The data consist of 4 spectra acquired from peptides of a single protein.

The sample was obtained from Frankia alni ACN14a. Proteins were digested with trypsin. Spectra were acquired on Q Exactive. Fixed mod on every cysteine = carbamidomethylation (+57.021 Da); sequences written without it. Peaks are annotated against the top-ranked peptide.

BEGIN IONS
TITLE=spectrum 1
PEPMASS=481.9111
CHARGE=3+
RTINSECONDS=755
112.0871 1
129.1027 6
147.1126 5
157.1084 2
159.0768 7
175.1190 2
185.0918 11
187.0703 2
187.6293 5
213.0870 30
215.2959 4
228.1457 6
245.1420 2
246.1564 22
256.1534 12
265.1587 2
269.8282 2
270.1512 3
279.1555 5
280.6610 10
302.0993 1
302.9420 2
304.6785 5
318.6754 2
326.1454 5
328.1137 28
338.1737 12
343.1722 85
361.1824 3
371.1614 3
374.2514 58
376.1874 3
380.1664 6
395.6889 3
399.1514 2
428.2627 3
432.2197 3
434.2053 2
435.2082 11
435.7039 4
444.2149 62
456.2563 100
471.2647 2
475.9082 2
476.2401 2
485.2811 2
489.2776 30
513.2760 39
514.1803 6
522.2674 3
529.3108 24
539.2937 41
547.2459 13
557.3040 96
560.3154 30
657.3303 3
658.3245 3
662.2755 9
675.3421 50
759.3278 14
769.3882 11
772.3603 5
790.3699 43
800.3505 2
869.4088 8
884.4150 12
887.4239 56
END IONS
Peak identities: 112.0871: immonium R-NH3; 129.1027: y1-H2O; 147.1126: y1; 159.0768: int AD-CO; 185.0918: int PD-CO; 187.0703: int AD; 187.6293: y3^2; 213.0870: int PD; 228.1457: b2; 245.1420: y4^2; 270.1512: b5-H2O^2; 279.1555: b5^2; 280.6610: y5^2; 302.0993: int DDA; 318.6754: b6-H2O^2; 326.1454: b3-NH3; 328.1137: int PDD; 338.1737: y6^2; 343.1722: b3; 374.2514: y3; 376.1874: b7-H2O^2; 395.6889: y7^2; 399.1514: int PDDA; 428.2627: a4; 435.2082: y8-H2O^2; 435.7039: y8-NH3^2; 444.2149: y8^2; 456.2563: b4; 471.2647: y4-H2O; 475.9082: precursor-H2O^3; 476.2401: precursor-NH3^3; 489.2776: y4; 514.1803: int PDDAD; 529.3108: a5; 539.2937: b5-H2O; 557.3040: b5; 560.3154: y5; 657.3303: y6-H2O; 675.3421: y6; 769.3882: b7; 772.3603: y7-H2O; 790.3699: y7; 869.4088: y8-H2O; 884.4150: b8; 887.4239: y8
Candidate peptides:
#1 RADLTPDDADARK - confident

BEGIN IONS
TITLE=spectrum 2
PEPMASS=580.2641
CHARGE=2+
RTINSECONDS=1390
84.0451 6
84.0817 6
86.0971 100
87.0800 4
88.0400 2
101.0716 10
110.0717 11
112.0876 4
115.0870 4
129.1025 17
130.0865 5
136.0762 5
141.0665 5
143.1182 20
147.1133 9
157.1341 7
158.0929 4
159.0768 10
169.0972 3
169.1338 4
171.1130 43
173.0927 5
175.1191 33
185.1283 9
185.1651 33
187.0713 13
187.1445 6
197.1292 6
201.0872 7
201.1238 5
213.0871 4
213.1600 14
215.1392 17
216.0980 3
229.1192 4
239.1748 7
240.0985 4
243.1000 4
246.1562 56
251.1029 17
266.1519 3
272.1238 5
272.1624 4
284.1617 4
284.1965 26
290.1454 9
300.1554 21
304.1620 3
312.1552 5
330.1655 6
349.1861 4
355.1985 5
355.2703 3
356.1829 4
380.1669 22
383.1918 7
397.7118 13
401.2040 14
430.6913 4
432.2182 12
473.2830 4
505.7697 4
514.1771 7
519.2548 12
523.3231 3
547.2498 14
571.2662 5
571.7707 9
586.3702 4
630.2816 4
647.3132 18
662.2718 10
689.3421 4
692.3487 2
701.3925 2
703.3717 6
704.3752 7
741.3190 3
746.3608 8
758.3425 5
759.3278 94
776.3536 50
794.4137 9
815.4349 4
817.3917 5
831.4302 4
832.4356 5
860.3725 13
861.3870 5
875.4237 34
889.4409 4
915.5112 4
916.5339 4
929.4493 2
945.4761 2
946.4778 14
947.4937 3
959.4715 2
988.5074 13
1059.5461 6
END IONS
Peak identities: 86.0971: immonium L/I; 88.0400: immonium D; 112.0876: immonium R-NH3; 158.0929: y1-NH3; 159.0768: a2; 175.1191: y1; 187.0713: b2; 246.1562: y2; 272.1624: a3; 300.1554: b3; 312.1552: int DLT-H2O; 330.1655: int DLT; 380.1669: y7^2; 383.1918: b4-H2O; 401.2040: b4; 430.6913: y8^2; 432.2182: y4; 514.1771: int PDDAD; 547.2498: y5; 662.2718: y6; 741.3190: y7-H2O; 759.3278: y7; 860.3725: y8
Candidate peptides:
#1 ADLTPDDADAR - confident
Likely also present: AEAAAGPGWSSR, 2+, precursor 580.28. Ions: 201.0872: b2; 272.1238: b3; 349.1861: y3; 746.3608: y7; 817.3917: y8; 959.4715: y10

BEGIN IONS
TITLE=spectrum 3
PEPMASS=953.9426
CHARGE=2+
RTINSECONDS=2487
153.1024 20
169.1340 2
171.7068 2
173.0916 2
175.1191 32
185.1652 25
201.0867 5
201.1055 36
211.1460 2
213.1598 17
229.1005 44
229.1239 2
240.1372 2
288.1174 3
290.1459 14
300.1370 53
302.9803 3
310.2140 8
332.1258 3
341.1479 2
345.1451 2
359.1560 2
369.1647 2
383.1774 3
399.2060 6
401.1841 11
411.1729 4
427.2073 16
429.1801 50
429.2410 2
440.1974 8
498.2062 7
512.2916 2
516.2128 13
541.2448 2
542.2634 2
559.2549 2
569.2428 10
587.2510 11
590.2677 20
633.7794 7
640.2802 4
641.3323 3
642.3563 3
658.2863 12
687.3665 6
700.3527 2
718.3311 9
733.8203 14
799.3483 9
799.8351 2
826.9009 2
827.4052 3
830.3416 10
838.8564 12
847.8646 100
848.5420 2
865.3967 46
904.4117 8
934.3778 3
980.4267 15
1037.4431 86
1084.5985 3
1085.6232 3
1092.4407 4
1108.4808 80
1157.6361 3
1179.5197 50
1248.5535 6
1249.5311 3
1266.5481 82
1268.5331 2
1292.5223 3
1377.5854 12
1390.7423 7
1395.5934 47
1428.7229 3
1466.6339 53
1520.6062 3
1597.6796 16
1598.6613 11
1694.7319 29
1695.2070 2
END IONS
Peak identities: 173.0916: int AE-CO; 175.1191: y1; 185.1652: a2; 201.0867: int AE; 201.1055: int PM-CO; 211.1460: int LP; 213.1598: b2; 229.1005: int PM; 288.1174: int AES; 290.1459: y2; 300.1370: int PMA; 310.2140: b3; 332.1258: int MAE; 359.1560: int AESA; 427.2073: y3; 429.1801: int PMAE; 512.2916: b5; 516.2128: int PMAES; 587.2510: int PMAESA; 590.2677: y4; 633.7794: y11^2; 641.3323: b6; 718.3311: y5; 733.8203: y13^2; 799.3483: y14^2; 838.8564: y15-H2O^2; 847.8646: y15^2; 865.3967: y6; 904.4117: y16^2; 980.4267: y7; 1037.4431: y8; 1108.4808: y9; 1179.5197: y10; 1248.5535: y11-H2O; 1249.5311: y11-NH3; 1266.5481: y11; 1377.5854: y12-H2O; 1395.5934: y12; 1466.6339: y13; 1597.6796: y14; 1694.7319: y15
Candidate peptides:
#1 VLPMAESAAGDFQYHDR - confident

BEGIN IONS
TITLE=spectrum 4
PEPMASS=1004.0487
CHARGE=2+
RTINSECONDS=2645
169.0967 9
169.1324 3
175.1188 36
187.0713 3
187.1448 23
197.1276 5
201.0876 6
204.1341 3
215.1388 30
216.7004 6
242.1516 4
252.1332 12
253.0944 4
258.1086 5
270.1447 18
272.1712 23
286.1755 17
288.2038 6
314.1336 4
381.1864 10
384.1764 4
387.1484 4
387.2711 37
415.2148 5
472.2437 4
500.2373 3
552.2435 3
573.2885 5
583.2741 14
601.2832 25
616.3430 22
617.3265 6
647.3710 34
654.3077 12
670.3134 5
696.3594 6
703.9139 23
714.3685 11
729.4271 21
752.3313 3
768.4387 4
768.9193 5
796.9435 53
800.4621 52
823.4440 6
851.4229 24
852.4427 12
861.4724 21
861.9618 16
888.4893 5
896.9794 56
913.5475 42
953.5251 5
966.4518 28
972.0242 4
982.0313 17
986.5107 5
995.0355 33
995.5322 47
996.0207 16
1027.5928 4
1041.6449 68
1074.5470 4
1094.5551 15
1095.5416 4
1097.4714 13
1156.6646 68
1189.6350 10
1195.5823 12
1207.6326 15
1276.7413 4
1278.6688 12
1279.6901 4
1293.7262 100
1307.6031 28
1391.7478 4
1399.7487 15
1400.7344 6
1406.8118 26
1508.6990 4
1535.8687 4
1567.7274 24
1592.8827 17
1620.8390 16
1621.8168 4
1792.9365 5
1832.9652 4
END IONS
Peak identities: 175.1188: y1; 187.0713: int EG; 187.1448: a2; 197.1276: b2-H2O; 201.0876: int AE; 215.1388: b2; 253.0944: int HD; 258.1086: int AEG; 286.1755: b3; 288.2038: y2; 381.1864: int HDK; 387.1484: int AEGE; 387.2711: y3; 415.2148: b4; 472.2437: b5; 573.2885: a6; 583.2741: b6-H2O; 601.2832: b6; 616.3430: y5; 647.3710: y11^2; 696.3594: b7-H2O; 703.9139: y12^2; 714.3685: b7; 729.4271: y6; 768.4387: y13^2; 796.9435: y14^2; 800.4621: y7; 851.4229: b8; 861.4724: y15^2; 896.9794: y16^2; 913.5475: y8; 953.5251: y17^2; 966.4518: b9; 995.0355: precursor-H2O^2; 995.5322: precursor-NH3^2; 1041.6449: y9; 1094.5551: b10; 1156.6646: y10; 1189.6350: b11-H2O; 1207.6326: b11; 1278.6688: b12; 1293.7262: y11; 1391.7478: b13; 1406.8118: y12; 1535.8687: y13; 1592.8827: y14; 1620.8390: b15; 1792.9365: y16; 1832.9652: b17
Candidate peptides:
#1 TLAEGEIHDKLALNDVLR - confident

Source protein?
2,3,4,5-tetrahydropyridine-2-carboxylate N-succinyltransferase (dapD, Q0RCS7).

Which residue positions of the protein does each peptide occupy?
RADLTPDDADARK (23-35), ADLTPDDADAR (24-34), VLPMAESAAGDFQYHDR (76-92), TLAEGEIHDKLALNDVLR (257-274).

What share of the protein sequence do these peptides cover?
That is 48 of 280 residues, so 17%.